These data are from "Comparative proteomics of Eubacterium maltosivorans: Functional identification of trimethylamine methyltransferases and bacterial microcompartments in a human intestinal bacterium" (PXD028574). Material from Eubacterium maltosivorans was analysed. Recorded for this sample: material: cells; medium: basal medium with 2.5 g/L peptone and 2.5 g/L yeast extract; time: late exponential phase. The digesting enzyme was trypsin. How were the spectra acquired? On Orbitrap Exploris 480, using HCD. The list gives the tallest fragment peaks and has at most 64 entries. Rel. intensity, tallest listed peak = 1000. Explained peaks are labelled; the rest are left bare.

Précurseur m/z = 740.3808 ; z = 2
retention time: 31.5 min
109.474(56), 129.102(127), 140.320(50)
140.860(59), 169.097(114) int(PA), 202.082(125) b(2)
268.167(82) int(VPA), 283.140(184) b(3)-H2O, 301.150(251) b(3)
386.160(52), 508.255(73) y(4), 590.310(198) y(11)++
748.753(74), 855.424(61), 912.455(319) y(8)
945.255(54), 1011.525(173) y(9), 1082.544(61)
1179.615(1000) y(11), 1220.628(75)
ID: NSVPAVGFSIGFER
ID confidence: 99%
Alternatives: nothing close
From protein: Histidine--tRNA ligase (hisS, A0A4P9C898)
Position in protein: 315-328
Measured neutral mass: 1478.747 Da
Stretches of unproven order: N1-S2, P4-A5, G7-I10, G11-R14